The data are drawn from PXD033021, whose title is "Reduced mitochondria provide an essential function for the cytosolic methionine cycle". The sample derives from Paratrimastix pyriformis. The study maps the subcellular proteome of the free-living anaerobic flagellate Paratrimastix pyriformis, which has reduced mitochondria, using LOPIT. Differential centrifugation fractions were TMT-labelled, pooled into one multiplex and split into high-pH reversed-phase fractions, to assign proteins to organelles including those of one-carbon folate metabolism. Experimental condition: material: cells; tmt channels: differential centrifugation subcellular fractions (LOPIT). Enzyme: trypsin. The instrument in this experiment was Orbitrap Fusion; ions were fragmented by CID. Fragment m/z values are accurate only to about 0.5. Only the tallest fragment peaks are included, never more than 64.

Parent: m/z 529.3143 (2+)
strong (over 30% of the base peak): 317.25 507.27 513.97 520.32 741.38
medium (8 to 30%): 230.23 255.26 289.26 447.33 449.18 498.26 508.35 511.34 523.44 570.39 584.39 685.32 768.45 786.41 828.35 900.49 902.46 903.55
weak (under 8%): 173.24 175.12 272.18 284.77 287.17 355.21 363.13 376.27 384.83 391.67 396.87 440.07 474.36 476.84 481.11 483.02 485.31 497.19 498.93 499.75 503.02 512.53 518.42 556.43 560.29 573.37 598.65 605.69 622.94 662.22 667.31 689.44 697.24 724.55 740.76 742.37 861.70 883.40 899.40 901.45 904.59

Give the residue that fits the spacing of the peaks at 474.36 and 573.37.
Taking the difference yields 99.01, in agreement with valine (V), residue mass 99.07.

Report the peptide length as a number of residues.
8 residues.

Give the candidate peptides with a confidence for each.
#1 (tmt)-SPAVTTPR - 99%

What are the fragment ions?
175.12 = y1, 272.18 = y2, 474.36 = y4, 573.37 = y5, 287.17 = y5++, 741.38 = y7, 317.25 = b1, 485.31 = b3, 584.39 = b4, 685.32 = b5, 786.41 = b6, 883.40 = b7, 355.21 = y3-H2O, 667.31 = b5-H2O, 768.45 = b6-H2O, 289.26 = a1, 520.32 = p-H2O++, 742.37 = y7 isotope